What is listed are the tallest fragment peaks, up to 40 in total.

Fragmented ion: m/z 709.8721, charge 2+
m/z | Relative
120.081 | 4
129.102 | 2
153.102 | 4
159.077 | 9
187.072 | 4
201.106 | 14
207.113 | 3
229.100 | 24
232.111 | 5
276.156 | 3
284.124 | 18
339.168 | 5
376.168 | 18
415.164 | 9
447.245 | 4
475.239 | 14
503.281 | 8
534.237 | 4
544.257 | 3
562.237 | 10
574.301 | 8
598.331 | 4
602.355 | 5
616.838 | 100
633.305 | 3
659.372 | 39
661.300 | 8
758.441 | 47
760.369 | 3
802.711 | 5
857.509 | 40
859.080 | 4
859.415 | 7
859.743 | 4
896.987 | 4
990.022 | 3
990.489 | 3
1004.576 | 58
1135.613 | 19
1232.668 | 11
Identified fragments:
* 616.838 = y11^2
* 1004.576 = y9
* 758.441 = y7
* 857.509 = y8
* 659.372 = y6
* 229.100 = int(PM)
* 1135.613 = y10
* 284.124 = b3
* 376.168 = int(PMF)
* 475.239 = int(PMFV)
* 201.106 = int(PM-28)
* 1232.668 = y11
* 562.237 = b5
* 415.164 = b4
* 159.077 = a2
* 661.300 = b6
* 503.281 = y4
* 574.301 = int(PMFVV)
* 602.355 = y5
* 120.081 = imm F
* 187.072 = b2
* 534.237 = a5
* 276.156 = y2
* 633.305 = a6
* 760.369 = b7
* 129.102 = y1-18
Peptide call: DAPMFVVGVNLEK [0.99]
Modified residues: none
Formula: C64H103N15O19S
Mass error: +1.5 ppm
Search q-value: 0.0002
Protein match: Glyceraldehyde-3-phosphate dehydrogenase 2 (gpd3, O43026)
Residues: 127-139
Organism: Schizosaccharomyces pombe
Neutral mass: 1417.730 Da
Residues the ladder does not order: D1-A2, N10-L11, E12-K13

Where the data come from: The sample was sourced from Schizosaccharomyces pombe. Sample conditions: strain: h- cwf28-TAP::KanMX4; genotype: Cwf28 C-terminally TAP-tagged; material: tandem affinity purification eluate from cells; treatment: bait: Cwf28-TAP; medium: YE + 5S, 32 °C; extract: tandem affinity purification, tryptic digest. The proteins had been digested by trypsin. Acquisition details: instrument LTQ Orbitrap Elite, fragmentation HCD.